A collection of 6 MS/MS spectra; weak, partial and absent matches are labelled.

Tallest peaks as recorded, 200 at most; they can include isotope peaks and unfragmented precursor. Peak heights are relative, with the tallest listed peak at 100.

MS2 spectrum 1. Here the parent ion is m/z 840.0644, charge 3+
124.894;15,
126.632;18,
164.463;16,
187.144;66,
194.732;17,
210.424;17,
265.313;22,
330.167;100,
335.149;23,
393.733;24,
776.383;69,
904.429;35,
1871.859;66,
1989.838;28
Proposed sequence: TLDVFAGC[Carbamidomethyl]GGLSEGLHQAGIAEC[Carbamidomethyl]R - about even, 60%; else anything else - about even, 40%
Neutral mass: 2517.171 Da
Peak labels: 335.149 [y2], 776.383 [y7], 904.429 [y8], 1871.859 [y18], 330.167 [b3], 187.144 [a2]

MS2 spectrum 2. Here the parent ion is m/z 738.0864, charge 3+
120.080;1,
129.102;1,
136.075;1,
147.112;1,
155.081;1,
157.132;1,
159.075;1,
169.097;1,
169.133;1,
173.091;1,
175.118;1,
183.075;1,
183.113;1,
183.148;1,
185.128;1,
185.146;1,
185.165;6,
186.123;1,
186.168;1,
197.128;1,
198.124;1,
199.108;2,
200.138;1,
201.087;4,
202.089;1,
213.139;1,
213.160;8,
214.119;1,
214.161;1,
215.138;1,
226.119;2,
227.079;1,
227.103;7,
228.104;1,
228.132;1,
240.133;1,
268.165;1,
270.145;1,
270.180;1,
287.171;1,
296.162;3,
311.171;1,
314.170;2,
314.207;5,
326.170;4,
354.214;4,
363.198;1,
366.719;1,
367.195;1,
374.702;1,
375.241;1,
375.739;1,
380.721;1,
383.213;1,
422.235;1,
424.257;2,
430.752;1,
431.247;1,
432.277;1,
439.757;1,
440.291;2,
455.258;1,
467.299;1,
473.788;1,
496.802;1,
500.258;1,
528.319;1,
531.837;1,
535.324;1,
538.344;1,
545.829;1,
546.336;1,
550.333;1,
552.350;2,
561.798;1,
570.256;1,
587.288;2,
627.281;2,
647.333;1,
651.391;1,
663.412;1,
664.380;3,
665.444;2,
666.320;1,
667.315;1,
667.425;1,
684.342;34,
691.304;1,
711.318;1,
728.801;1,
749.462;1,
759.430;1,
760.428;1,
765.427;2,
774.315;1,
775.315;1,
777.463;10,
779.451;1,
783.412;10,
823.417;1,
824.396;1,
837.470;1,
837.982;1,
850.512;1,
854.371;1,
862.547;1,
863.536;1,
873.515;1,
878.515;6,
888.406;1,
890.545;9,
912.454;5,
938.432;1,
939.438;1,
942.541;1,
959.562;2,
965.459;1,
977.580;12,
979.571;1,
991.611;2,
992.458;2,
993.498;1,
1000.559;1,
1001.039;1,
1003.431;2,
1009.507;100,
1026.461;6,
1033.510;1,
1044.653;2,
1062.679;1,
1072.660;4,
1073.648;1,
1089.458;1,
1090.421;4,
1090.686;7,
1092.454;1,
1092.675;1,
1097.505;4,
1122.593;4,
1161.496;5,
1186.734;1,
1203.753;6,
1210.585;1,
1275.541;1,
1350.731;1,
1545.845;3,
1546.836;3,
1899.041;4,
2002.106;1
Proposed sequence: VLTPQKPVNLLPEVPSHTSR - almost certain, 98%
Modified residues: none
Formula: C99H166N28O29
Mass error: -0.1 ppm
Explained intensity: 68%
Backbone bonds with an ion: 15 of 19
Neutral mass: 2211.237 Da
Residues whose order the peaks leave open: V1-L2, P4-Q5, P7-V8, T18-S19
Peak labels: 175.118 [y1], 363.198 [y3], 500.258 [y4], 587.288 [y5], 684.342 [y6], 783.412 [y7], 912.454 [y8], 1009.507 [y9], 1122.593 [y10], 561.798 [y10^2], 1545.845 [y14], 837.470 [y15^2], 1899.041 [y17], 1000.559 [y18^2], 213.160 [b2], 314.207 [b3], 667.425 [b6], 863.536 [b8], 432.277 [b8^2], 977.580 [b9], 545.829 [b10^2], 1203.753 [b11], 570.256 [y5-17], 667.315 [y6-17], 959.562 [b9-18], 1072.660 [b10-18], 1073.648 [b10-17], 1186.734 [b11-17], 185.165 [a2], 169.133 [internal PV-28], 186.123 [internal VN-28], 197.128 [internal PV], 198.124 [internal PQ-28], 199.108 [internal TP], 200.138 [internal NL-28], 214.119 [internal VN], 215.138 [internal LT], 226.119 [internal PQ], 227.103 [internal PE], 228.132 [internal NL], 311.171 [internal PVN], 326.170 [internal PEV], 354.214 [internal PQK], 424.257 [internal PVNL], 440.291 [internal VNLL], 550.333 [internal PQKPV], 664.380 [internal PQKPVN], 186.168 [a2 isotope], 214.161 [b2 isotope], 228.104 [internal PE isotope], 1546.836 [y14 isotope]

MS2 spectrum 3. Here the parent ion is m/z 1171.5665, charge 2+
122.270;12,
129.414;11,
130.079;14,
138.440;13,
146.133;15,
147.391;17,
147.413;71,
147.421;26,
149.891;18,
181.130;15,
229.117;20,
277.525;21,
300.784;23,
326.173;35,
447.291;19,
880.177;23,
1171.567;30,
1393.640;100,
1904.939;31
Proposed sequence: DLPIPGVAGEPGAAAADEAKPHGDS - about even, 60%; else anything else - about even, 40%
Neutral mass: 2341.118 Da
Peak labels: 1393.640 [y15], 229.117 [b2], 326.173 [b3], 1171.567 [precursor^2]

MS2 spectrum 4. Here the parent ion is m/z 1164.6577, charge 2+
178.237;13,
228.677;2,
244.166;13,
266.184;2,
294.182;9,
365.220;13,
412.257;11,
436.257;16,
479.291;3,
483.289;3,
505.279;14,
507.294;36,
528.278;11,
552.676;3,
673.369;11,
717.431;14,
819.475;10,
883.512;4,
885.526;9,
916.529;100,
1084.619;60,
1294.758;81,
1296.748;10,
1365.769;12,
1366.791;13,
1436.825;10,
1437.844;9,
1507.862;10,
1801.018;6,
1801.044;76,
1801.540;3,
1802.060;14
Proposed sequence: LAASGQPPVAAAPLPAPPPAAAPAPK - highly likely, 90%
Modified residues: none
Formula: C108H174N28O29
Mass error: +0.3 ppm
Explained intensity: 81%
Backbone bonds with an ion: 10 of 25
Neutral mass: 2327.301 Da
Residues whose order the peaks leave open: L1-Q6, P7-V9, P13-L14, P15-A16, P18-A21, P23-A24, P25-K26
Peak labels: 244.166 [y2], 412.257 [y4], 483.289 [y5], 819.475 [y9], 916.529 [y10], 1084.619 [y12], 1294.758 [y14], 1436.825 [y16], 1507.862 [y17], 1801.044 [y20], 528.278 [b6], 294.182 [internal PPV], 365.220 [internal PPVA], 436.257 [internal PPVAA], 505.279 [internal PPPAAA], 507.294 [internal PPVAAA], 1802.060 [y20 isotope]

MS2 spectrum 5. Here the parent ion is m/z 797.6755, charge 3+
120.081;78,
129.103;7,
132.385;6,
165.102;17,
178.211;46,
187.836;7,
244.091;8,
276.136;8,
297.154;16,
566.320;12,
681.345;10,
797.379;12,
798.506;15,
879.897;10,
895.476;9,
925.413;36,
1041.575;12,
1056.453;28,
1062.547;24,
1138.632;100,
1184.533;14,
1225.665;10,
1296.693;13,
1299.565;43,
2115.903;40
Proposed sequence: FQDNEEETVDKMEDDMFLR - highly likely, 90%
Modified residues: none
Formula: C100H151N25O39S2
Mass error: +0.2 ppm
Explained intensity: 47%
Backbone bonds with an ion: 7 of 18
Neutral mass: 2390.005 Da
Residues whose order the peaks leave open: F1-Q2, D3-V9, E13-D14, M16-R19
Peak labels: 566.320 [y4], 681.345 [y5], 925.413 [y7], 1056.453 [y8], 1184.533 [y9], 1299.565 [y10], 2115.903 [y17], 276.136 [b2], 120.081 [imm(F)]

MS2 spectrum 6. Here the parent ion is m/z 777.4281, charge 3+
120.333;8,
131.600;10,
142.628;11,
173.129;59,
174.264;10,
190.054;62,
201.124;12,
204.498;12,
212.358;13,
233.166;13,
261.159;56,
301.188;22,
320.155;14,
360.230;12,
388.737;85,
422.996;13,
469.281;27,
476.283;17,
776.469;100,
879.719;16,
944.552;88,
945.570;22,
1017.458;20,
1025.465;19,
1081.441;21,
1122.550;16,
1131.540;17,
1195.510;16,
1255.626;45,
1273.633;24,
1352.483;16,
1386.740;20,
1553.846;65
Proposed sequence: SILGDDRLTSGASLPAPPLPAPGK - highly likely, 90%
Modified residues: none
Formula: C103H172N28O33
Mass error: -0.7 ppm
Explained intensity: 40%
Backbone bonds with an ion: 6 of 23
Neutral mass: 2329.262 Da
Residues whose order the peaks leave open: S1-I2, L3-S13, P15-A16, P17-L19, P20-A21, P22-K24
Peak labels: 301.188 [y3], 469.281 [y5], 388.737 [y8^2], 944.552 [y10], 201.124 [b2], 1273.633 [b13], 1386.740 [b14], 1255.626 [b13-18], 173.129 [a2]

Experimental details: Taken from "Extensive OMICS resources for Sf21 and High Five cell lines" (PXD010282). Species in the dataset: Spodoptera frugiperda and Trichoplusia ni. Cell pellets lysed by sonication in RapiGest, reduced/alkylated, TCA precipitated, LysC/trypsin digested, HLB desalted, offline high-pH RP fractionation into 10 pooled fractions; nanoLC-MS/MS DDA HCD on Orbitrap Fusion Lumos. Digestion of the proteins employed trypsin. Processing: isotope clusters collapsed and converted to charge 1; other peaks left as measured.